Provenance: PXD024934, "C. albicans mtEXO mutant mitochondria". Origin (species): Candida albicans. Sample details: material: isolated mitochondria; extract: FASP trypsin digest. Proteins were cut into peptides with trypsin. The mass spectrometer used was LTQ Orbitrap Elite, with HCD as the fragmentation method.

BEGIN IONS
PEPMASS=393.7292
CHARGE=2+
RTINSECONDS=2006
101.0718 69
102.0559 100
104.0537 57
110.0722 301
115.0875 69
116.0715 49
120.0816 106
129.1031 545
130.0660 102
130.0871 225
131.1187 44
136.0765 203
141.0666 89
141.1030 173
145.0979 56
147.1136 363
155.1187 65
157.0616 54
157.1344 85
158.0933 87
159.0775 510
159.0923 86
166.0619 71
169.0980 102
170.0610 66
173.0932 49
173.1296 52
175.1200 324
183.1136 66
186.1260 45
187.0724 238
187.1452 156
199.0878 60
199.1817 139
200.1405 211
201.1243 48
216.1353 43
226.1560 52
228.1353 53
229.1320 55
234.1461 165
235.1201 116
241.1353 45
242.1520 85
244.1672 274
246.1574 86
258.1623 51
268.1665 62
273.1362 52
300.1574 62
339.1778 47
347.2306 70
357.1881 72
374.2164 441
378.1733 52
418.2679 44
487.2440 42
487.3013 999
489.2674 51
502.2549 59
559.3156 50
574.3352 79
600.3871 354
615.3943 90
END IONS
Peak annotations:
175.12 y1 +R
246.16 y2 +A
374.22 y3 +Q
487.30 y4 +I
600.39 y5 +I
187.07 b2 +DA
300.16 b3 +I
158.09 y1-NH3
229.13 y2-NH3
357.19 y3-NH3
159.08 a2
101.07 imm. Q
Candidate sequences:
1. DAIIQAR (near certain)
Monoisotopic mass: 785.4396 Da
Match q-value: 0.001
From protein: Respiratory supercomplex factor 1, mitochondrial (RCF1, Q59N74)
Position in protein: 118-124
Species: Candida albicans
Neutral mass: 785.444 Da
Stretches of unproven order: D1-A2